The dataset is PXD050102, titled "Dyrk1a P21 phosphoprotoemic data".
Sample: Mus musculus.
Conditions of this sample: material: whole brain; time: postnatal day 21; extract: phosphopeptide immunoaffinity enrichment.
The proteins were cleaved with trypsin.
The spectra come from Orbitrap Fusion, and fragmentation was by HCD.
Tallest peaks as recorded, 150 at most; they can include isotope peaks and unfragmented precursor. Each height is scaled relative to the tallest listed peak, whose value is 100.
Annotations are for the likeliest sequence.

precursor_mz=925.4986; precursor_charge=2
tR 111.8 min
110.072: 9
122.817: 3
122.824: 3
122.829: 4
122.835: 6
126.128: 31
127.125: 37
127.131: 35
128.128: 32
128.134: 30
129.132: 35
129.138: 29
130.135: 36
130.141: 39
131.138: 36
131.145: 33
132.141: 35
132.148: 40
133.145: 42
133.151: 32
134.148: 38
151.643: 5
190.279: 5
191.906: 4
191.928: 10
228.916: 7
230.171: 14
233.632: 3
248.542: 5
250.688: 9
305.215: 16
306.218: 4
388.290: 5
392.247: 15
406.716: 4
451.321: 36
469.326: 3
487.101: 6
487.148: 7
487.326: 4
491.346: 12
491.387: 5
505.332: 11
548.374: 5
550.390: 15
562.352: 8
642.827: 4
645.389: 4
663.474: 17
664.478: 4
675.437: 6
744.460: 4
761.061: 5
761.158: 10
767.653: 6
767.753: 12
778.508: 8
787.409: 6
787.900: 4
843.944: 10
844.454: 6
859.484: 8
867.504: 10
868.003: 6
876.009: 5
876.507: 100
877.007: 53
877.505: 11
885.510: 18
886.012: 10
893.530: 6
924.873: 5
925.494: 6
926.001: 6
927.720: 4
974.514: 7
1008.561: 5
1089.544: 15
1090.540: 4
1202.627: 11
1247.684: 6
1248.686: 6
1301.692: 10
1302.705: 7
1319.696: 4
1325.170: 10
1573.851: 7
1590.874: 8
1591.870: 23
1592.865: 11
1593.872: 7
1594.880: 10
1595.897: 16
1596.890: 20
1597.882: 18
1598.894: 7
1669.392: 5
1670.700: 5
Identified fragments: y1 = 451.32 | y2 = 550.39 | y3 = 663.47 | y4 = 778.51 | y5 = 893.53 | y6 = 1008.56 | b1 = 392.25 | b2 = 505.33 | b3 = 562.35 | b4 = 675.44 | y9-H3PO4 = 1247.68 | b2-H2O = 487.33 | b5-H3PO4 = 744.46 | b6-H3PO4 = 859.48 | b7-H3PO4 = 974.51 | b8-H3PO4 = 1089.54 | b9-H3PO4 = 1202.63 | b10-H3PO4 = 1301.69 | precursor-H3PO4 2+ = 876.51 | precursor 2+ = 925.49 | whole tag = 305.22 | tag reporter = 126.13 | tag reporter = 127.13 | tag reporter = 127.13 | tag reporter = 128.13 | tag reporter = 128.13 | tag reporter = 129.13 | tag reporter = 129.14 | tag reporter = 130.14 | tag reporter = 130.14 | tag reporter = 131.14 | tag reporter = 131.15 | tag reporter = 132.14 | tag reporter = 132.15 | tag reporter = 133.15 | tag reporter = 133.15 | tag reporter = 134.15 | whole tag M+1 = 306.22 | y3 M+1 = 664.48 | precursor-H3PO4 2+ M+1 = 877.01 | precursor-H3PO4 2+ M+2 = 877.51 | precursor 2+ M+1 = 926.00 | b8-H3PO4 M+1 = 1090.54 | y9-H3PO4 M+1 = 1248.69 | b10-H3PO4 M+1 = 1302.71
Candidate: [TMTpro]-SLGLS[Phospho]DDDIVK[TMTpro] (0.99)
Calculated monoisotopic mass: 1848.9731 Da
Share of listed intensity explained: 70%
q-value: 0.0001
Protein match: Leucine--tRNA ligase, cytoplasmic (Lars1, Q8BMJ2)
Position in protein: 165-175
Precursor neutral mass: 1848.983 Da
Order not shown by the fragments: none